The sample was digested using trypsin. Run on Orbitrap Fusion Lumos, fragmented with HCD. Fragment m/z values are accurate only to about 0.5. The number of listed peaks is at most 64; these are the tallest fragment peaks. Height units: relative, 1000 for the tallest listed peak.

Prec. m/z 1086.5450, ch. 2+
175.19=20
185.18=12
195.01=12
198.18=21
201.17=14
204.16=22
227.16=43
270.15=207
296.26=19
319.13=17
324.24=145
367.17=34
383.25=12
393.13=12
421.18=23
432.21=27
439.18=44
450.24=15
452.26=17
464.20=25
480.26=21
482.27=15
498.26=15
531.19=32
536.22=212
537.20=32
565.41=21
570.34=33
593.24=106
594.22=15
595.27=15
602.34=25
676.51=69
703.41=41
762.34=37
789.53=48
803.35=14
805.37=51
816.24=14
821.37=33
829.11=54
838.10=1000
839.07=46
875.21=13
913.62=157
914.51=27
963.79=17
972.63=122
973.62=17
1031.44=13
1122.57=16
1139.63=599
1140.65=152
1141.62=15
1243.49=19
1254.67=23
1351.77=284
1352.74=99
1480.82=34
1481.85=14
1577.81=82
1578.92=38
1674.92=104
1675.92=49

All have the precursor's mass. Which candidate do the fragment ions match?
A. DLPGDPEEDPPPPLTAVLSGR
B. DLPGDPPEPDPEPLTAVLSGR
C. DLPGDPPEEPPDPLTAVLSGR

The answer is B. b and y ions matched: 16 for A, 23 for B and 20 for C.

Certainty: high, 99%
Fragment annotation: 175.19 y1, 432.21 y4, 602.34 y6, 703.41 y7, 913.62 y9, 1139.63 y11, 570.34 y11++, 1254.67 y12, 1351.77 y13, 676.51 y13++, 1480.82 y14, 1577.81 y15, 789.53 y15++, 1674.92 y16, 838.10 y16++, 972.63 y19++, 383.25 b4, 498.26 b5, 821.37 b8, 829.11 y16-H2O++, 480.26 b5-H2O, 803.35 b8-H2O, 201.17 a2, 914.51 y9 isotope, 1140.65 y11 isotope, 1352.74 y13 isotope, 1481.85 y14 isotope, 1578.92 y15 isotope, 1675.92 y16 isotope